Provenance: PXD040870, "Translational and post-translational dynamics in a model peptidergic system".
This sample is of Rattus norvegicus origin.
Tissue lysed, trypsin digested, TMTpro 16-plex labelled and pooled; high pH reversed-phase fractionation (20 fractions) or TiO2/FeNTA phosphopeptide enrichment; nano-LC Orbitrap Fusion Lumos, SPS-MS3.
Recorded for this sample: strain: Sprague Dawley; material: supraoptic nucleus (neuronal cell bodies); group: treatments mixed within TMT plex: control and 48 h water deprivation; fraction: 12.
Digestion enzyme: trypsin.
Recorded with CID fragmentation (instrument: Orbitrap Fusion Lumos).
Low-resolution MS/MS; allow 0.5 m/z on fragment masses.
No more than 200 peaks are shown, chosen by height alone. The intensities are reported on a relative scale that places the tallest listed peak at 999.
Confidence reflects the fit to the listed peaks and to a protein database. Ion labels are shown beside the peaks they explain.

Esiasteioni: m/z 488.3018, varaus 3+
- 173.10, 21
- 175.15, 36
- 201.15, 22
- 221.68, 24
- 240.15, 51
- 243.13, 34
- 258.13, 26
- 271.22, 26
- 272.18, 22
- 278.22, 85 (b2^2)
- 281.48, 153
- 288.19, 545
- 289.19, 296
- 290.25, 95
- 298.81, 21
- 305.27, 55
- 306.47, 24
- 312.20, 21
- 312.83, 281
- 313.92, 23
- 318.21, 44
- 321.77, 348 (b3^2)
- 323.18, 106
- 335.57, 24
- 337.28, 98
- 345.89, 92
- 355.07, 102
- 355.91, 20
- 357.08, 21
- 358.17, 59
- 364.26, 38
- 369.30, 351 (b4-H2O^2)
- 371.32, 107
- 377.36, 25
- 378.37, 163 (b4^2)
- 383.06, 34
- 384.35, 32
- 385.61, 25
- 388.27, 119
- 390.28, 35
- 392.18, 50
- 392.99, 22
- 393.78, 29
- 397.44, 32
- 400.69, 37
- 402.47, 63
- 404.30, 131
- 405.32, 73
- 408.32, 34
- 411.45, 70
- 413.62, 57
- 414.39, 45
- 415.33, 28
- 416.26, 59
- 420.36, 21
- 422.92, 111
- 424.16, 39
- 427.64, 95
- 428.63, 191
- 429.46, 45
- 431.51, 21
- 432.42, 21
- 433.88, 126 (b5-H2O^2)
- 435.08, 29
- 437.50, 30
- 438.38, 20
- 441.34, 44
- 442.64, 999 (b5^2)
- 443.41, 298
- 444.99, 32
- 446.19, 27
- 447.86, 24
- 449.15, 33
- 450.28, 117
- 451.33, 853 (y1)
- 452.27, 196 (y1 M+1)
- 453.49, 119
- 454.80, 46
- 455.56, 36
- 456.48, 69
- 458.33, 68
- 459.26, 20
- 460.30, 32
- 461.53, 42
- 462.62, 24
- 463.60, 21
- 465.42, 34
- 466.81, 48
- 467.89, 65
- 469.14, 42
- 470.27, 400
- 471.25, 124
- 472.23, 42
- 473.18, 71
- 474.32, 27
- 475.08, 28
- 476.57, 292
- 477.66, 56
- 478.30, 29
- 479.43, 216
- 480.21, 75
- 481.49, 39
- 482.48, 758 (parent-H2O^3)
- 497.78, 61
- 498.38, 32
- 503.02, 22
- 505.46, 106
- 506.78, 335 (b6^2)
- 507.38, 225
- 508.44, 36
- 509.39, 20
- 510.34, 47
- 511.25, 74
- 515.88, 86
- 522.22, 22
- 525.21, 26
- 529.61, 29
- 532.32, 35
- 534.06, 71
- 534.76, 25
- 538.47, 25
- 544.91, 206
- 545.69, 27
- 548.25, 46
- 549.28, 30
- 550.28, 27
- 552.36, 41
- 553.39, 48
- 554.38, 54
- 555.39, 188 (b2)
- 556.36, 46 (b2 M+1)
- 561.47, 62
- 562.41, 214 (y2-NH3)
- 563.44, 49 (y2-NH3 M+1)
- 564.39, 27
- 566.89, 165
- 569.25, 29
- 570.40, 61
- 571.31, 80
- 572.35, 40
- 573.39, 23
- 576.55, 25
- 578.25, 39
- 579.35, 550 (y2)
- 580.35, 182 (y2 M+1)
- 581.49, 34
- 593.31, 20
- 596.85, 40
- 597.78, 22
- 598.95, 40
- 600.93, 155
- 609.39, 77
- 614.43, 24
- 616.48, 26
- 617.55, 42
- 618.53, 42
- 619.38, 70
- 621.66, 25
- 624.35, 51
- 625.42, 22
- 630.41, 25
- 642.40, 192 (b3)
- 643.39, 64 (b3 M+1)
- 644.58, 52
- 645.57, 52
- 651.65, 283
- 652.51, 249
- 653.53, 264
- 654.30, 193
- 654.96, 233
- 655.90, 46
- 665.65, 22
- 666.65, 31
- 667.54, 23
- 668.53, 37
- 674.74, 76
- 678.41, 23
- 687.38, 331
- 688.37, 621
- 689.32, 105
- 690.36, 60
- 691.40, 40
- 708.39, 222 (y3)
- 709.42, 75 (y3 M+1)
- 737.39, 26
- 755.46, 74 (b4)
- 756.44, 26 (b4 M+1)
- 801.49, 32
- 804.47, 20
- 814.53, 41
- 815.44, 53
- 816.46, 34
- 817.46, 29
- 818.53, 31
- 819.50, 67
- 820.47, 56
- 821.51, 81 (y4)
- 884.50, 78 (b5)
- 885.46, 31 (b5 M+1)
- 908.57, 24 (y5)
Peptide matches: {"(tmtpro)-HLSLEQK(tmtpro)": "very strong, 99%"}
Formula: C53[13C]14H113N13[15N]4O18
Calculated mass: 1461.8801 Da
Matched intensity: 33%
Protein: Early endosome antigen 1 (Eea1, A0A8I6AIN6)
Protein positions: 865-871
Taxon: Rattus norvegicus